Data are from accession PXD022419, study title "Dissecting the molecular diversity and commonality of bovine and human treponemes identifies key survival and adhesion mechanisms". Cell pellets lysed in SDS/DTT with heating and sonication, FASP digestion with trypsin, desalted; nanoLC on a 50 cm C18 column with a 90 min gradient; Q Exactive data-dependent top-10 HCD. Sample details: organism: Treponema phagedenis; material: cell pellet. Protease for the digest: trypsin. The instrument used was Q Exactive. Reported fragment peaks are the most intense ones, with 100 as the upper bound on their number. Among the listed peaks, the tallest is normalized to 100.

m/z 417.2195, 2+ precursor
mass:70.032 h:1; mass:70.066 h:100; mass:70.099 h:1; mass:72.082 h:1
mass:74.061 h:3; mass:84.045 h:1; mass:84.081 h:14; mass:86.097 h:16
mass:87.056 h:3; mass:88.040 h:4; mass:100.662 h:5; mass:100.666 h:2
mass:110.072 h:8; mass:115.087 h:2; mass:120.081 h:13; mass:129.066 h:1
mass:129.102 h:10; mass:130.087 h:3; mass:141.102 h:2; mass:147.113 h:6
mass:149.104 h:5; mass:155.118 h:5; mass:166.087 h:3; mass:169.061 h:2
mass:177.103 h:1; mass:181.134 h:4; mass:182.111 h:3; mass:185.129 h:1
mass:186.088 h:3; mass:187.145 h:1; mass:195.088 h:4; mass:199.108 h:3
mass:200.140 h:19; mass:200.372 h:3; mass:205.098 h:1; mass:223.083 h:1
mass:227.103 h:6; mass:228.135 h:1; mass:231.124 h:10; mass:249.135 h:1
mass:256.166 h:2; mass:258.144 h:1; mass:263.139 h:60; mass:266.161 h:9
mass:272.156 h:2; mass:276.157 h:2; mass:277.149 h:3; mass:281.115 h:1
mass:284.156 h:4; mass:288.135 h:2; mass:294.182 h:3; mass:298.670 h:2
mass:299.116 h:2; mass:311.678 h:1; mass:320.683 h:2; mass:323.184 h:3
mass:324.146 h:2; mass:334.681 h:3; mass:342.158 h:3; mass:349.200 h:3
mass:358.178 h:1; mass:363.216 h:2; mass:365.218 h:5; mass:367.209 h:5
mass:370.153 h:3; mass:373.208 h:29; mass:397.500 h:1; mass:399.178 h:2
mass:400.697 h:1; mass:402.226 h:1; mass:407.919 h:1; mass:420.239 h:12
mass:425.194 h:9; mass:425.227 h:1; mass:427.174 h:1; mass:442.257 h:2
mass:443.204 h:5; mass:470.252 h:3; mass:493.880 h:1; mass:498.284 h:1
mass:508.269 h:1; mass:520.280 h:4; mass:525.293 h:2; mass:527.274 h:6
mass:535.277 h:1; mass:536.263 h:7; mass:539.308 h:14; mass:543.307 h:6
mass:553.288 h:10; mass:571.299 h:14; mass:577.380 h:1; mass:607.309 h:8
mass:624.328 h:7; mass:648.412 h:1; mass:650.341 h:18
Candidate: KHGFTPF, 90%
PTMs: none; Formula: C41H56N10O9; Error: +1.5 ppm; Backbone bonds with an ion: 5 of 6; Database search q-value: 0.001; Precursor neutral mass: 832.424 Da
Labelled peaks: y1 at 166.087, y2 at 263.139, b2 at 266.161, b3 at 323.184, b4 at 470.252, b5 at 571.299, b6^2 at 334.681, b2-NH3 at 249.135, b5-H2O at 553.288, b5-H2O^2 at 277.149, b6-H2O at 650.341, a4 at 442.257, a5 at 543.307, int GF-CO at 177.103, int HG at 195.088, int TP at 199.108, int GF at 205.098, int HGF at 342.158, int HGFT at 443.204, Imm-P at 70.066, Imm-T at 74.061, Imm-K-NH3 at 84.081, Imm-H at 110.072, Imm-F at 120.081